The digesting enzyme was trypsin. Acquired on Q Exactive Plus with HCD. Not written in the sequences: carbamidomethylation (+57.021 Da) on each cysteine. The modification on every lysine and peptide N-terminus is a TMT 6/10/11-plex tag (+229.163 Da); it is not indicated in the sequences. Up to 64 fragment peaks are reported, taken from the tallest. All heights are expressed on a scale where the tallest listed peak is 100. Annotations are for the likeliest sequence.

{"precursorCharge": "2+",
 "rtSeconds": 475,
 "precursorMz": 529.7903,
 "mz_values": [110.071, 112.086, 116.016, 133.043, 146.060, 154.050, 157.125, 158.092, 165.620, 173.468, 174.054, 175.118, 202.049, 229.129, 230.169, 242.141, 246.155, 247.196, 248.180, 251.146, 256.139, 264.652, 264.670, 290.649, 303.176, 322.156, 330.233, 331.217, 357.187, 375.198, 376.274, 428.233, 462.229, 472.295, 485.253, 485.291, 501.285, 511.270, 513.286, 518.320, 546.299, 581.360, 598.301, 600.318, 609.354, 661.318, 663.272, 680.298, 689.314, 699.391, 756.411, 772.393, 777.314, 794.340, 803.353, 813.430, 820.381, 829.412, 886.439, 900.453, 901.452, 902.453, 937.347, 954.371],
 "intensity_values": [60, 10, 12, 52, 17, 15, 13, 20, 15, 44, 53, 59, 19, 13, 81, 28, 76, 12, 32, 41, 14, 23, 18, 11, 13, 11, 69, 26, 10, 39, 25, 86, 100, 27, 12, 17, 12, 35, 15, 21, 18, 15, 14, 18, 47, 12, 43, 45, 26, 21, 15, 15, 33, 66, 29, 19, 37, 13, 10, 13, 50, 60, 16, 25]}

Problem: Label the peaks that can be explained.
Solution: 175.118 [y1], 246.155 [y2], 546.299 [y5], 772.393 [y7], 513.286 [b3], 600.318 [b4], 699.391 [b5], 813.430 [b6], 158.092 [y1-NH3], 229.129 [y2-NH3], 485.291 [a3], 112.086 [imm R-NH3], 230.169 [tag ion]

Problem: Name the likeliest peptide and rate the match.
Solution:
  GPESVNAR | 0.99

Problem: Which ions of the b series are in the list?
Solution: b3, b4, b5 and b6.